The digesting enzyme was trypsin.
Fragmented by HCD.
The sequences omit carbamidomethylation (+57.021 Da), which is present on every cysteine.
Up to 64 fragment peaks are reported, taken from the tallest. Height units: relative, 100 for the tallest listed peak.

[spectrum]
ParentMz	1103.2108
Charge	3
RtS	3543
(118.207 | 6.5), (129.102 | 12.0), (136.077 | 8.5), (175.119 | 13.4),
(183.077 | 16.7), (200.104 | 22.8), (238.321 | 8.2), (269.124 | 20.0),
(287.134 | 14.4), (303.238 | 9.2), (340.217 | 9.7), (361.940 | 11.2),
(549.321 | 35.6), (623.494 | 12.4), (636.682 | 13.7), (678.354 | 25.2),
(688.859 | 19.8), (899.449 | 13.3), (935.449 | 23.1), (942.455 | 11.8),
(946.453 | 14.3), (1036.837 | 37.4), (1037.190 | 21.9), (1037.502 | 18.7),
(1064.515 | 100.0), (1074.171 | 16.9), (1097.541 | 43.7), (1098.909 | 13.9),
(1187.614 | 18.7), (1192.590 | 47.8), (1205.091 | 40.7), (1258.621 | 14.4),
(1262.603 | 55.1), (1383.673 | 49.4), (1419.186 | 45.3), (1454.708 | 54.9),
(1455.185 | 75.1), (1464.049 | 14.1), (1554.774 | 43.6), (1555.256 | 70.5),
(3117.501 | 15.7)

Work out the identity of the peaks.
175.119 → y1
183.077 → b2-NH3
200.104 → b2
269.124 → b3-H2O
287.134 → b3
549.321 → y4
678.354 → y5
688.859 → y11++
899.449 → b9
935.449 → y7
1064.515 → y8
1097.541 → prec-NH3+++
1192.590 → y9
1205.091 → y20++
1262.603 → y21++
1383.673 → y23++
1419.186 → y24++
1454.708 → y25++
1554.774 → y27++

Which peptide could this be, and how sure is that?
AQSLAAEIDTASRDELMEALKEQEEINFR (near certain, 99%)

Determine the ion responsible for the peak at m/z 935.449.
The signal at m/z 935.449 is annotated y7: the last 7 residues (QEEINFR), charge 1+.